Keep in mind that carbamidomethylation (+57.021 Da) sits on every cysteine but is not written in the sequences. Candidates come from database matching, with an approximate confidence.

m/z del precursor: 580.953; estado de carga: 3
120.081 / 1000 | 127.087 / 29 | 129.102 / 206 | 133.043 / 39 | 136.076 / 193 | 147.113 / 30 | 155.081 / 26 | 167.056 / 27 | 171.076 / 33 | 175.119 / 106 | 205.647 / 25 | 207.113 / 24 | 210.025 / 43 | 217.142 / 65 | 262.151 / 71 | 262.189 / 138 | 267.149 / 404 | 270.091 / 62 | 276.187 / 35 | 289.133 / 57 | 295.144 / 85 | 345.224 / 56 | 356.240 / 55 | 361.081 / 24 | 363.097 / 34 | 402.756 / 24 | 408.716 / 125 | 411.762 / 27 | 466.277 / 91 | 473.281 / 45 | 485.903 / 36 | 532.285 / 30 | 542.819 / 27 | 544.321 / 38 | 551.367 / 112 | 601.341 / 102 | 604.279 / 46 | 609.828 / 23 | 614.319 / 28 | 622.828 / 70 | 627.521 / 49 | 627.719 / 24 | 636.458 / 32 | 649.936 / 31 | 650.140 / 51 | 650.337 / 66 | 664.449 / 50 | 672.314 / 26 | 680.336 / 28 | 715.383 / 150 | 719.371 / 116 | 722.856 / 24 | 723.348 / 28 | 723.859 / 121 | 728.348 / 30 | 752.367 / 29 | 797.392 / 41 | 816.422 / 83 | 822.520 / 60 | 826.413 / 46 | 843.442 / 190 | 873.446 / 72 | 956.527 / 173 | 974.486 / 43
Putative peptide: FFSDCKIQNGAQGIR
Chance of being right: 99%
Explained intensity: 54% | Bonds covered: 12 of 14 | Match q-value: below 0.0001 | From protein: Heterogeneous nuclear ribonucleoprotein H (HNRNPH1, P31943) | Protein positions: 30-44 | Species: Homo sapiens | Observed mass: 1739.837 Da | Residues the ladder does not order: S3-D4, G13-I14
Peaks accounted for:
immonium F	120.081
immonium C(cam)	133.043
y1	175.119
a2	267.149
CK internal	289.133
b2	295.144
y3	345.224
SDC internal	363.097
y4	473.281
y10++	542.819
y5	544.321
y6	601.341
y11-NH3++	614.319
y11++	622.828
y7	715.383
y13++	723.859
y14++	797.392
y8-NH3	826.413
y8	843.442
y9	956.527

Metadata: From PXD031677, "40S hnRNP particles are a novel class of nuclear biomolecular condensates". The sample is from Homo sapiens. enzyme=trypsin.